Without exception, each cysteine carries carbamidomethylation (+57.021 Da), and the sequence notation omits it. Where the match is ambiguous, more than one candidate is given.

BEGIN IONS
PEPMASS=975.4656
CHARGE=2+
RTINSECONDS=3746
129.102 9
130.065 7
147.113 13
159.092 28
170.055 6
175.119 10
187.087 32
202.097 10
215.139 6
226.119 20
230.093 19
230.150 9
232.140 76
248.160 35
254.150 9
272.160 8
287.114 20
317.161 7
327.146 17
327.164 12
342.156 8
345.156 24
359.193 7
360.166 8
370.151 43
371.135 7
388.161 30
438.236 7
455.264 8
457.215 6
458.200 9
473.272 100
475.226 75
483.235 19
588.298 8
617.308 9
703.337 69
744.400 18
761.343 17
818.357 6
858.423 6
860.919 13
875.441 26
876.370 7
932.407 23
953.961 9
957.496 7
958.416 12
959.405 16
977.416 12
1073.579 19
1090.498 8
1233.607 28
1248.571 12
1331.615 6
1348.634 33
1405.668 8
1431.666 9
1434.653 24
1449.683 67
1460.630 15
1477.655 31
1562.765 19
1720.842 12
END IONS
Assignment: (carb)-WGTLTDCVVMRDPQTK [high, 99%]
Mods: carbamylation on the N-terminus | Elemental formula: C82H132N24O27S2 | Monoisotopic mass: 1948.9135 Da | Matched intensity: 59% | Bond coverage: 13 of 15
Interpreted peaks:
129.102 y1-H2O
147.113 y1
159.092 immonium W
202.097 a1
215.139 internal TL
226.119 internal PQ
230.093 b1
230.150 y2-H2O
248.160 y2
254.150 internal GTL-H2O
272.160 internal GTL
287.114 b2
327.164 internal PQT
359.193 y3-NH3
360.166 a3
370.151 b3-H2O
388.161 b3
455.264 y4-H2O
473.272 y4
483.235 b4-H2O
588.298 y5
617.308 y10^2
744.400 y6
860.919 y15^2
875.441 y7
958.416 b8-H2O
1073.579 y9
1233.607 y10
1331.615 y11-NH3
1348.634 y11
1431.666 y12-H2O
1449.683 y12
1460.630 b12-NH3
1477.655 b12
1562.765 y13
1720.842 y15

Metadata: The sample was taken from Homo sapiens. Experimental condition: clinical group: histologically normal; time: adult; material: CD4+ T cells; extract: basic reversed-phase peptide fractionation; method: basic reversed-phase fractionation, LTQ Orbitrap Elite; fraction: 20. The protease here was trypsin. Fragmentation | HCD.